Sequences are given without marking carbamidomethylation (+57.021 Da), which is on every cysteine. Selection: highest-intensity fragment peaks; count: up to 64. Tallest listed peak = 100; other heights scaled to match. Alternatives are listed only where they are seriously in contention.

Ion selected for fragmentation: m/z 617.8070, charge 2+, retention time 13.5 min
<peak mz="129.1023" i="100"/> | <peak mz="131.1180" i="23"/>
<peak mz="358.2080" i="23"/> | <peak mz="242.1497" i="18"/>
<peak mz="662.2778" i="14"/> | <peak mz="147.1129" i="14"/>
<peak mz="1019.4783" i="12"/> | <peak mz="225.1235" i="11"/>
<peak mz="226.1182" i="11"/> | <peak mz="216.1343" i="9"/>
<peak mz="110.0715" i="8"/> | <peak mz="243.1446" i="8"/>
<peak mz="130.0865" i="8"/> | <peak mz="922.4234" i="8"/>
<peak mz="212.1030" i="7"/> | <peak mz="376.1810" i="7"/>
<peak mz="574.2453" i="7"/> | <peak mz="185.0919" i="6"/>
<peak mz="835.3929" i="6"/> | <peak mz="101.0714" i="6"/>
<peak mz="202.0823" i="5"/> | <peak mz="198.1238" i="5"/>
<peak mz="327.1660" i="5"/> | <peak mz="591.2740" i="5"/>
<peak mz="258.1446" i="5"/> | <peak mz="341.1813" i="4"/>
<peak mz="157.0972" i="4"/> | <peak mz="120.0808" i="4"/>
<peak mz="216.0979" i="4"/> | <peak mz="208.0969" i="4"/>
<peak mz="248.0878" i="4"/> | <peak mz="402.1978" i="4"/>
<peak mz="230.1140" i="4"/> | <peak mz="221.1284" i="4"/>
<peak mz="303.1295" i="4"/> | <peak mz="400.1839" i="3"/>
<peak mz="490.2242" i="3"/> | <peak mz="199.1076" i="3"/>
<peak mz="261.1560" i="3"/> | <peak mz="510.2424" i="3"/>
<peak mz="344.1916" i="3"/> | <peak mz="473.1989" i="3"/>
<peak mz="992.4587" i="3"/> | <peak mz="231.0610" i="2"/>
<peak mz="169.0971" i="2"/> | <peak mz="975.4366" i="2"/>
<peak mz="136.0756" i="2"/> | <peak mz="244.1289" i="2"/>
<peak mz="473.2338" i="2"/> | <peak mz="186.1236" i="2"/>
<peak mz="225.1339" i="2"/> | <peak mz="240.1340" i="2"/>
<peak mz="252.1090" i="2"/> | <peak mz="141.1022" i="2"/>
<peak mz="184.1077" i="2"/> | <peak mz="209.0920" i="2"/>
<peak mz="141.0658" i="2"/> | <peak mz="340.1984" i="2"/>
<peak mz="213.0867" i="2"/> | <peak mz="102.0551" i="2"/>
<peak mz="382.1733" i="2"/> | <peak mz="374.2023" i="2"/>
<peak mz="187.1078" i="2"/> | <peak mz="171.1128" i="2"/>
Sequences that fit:
1. SKPSSQFDPNK [near certain, 99%]
Modifications: none
Chemical formula: C53H83N15O19
Calculated mass: 1233.5990 Da
Precursor error: +0.4 ppm
Taxon: Mus musculus
Precursor neutral mass: 1233.599 Da
Annotation: Imm-Q (101.07), Imm-F (120.08), y1-H2O (129.10), y1-NH3 (130.09), y1 (147.11), b2-H2O (198.12), b2-NH3 (199.11), b2 (216.13), y2-H2O (243.14), b5^2 (244.13), y2 (261.16), internal SSQ (303.13), y3-H2O (340.20), y3-NH3 (341.18), y3 (358.21), internal PSSQ (400.18), y4 (473.23), y9^2 (510.24), internal PSSQFD (662.28), y7 (835.39), y8 (922.42), y9 (1019.48)

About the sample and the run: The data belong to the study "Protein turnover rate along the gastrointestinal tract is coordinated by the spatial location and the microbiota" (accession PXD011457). Species: Mus musculus. Conditions of this sample: fraction: SAX fraction pH 11. Enzyme: trypsin. Fragmentation type: HCD.